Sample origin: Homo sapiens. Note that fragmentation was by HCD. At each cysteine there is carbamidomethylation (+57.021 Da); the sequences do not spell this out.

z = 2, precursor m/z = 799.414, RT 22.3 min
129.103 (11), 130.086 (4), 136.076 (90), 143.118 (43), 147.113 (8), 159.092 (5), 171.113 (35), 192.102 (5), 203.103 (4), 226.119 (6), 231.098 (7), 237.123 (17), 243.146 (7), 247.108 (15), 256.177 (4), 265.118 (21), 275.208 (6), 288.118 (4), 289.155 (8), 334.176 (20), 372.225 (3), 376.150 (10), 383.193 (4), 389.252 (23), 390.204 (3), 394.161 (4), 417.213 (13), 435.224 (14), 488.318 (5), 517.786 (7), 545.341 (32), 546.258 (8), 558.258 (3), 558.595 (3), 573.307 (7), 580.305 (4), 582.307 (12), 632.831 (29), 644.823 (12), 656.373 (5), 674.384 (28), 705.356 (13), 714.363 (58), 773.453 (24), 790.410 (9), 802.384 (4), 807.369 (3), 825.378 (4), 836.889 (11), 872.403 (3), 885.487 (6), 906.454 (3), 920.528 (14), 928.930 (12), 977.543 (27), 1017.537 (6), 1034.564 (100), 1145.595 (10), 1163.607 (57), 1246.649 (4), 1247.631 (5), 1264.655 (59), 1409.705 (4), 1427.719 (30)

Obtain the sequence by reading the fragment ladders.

The 2+ precursor at m/z 799.414 corresponds to a neutral mass of 1596.813 Da.

The y series is read from the C-terminus and starts from water plus a proton (19.018):
y1 147.113: +128.095 = K
y2 275.208: +128.095 = K
y3 389.252: +114.044 = N
y4 488.318: +99.066 = V
y5 545.341: +57.023 = G
y6 674.384: +129.043 = E
y7 773.453: +99.069 = V
y8 920.528: +147.075 = F
y9 977.543: +57.015 = G
y10 1034.564: +57.021 = G
y11 1163.607: +129.043 = E
y12 1264.655: +101.048 = T
y13 1427.719: +163.064 = Y
Mass difference, last y ion to MH+: 170.10 = a mass that would fit A + V, or G + L/I

b ions in order from the N-terminus, measured from a proton (1.007):
b2 171.113: +170.106 = a mass that would fit A + V, or G + L/I
b3 334.176: +163.063 = Y
b4 435.224: +101.048 = T
b? 825.378: +390.154 = a gap, not read here

Sequence with mass gaps: {170.106}YTEGGFVEGVNKK.

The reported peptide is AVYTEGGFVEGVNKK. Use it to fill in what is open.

AV accounts for the 170.106 gap (calc. 170.106).
Total: 1596.815 Da calculated, 1596.813 Da from the precursor.

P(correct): 0.99
Identified fragments: 1034.564 y10, 136.076 immonium Y, 1264.655 y12, 714.363 y13²⁺, 1163.607 y11, 143.118 a2, 171.113 b2, 545.341 y5, 1427.719 y13, 632.831 y12²⁺, 674.384 y6, 977.543 y9, 773.453 y7, 389.252 y3, 265.118 YT internal, 334.176 b3, 237.123 YT-CO internal, 247.108 YT-H2O internal, 920.528 y8, 435.224 b4, 705.356 y13-H2O²⁺, 417.213 b4-H2O, 582.307 y11²⁺, 129.103 y1-H2O, 376.150 YTE-H2O internal, 1145.595 y11-H2O, 790.410 p-H2O²⁺, 147.113 y1, 546.258 b5-H2O, 517.786 y10²⁺, 231.098 TE internal, 573.307 y11-H2O²⁺, 243.146 NK internal, 275.208 y2, 1017.537 y10-NH3, 488.318 y4, 656.373 y6-H2O, 1247.631 y12-NH3, 203.103 TE-CO internal, 1409.705 y13-H2O, 394.161 YTE internal, 130.086 y1-NH3, 825.378 b8, 1246.649 y12-H2O, 288.118 TEG internal, 807.369 b8-H2O, 372.225 y3-NH3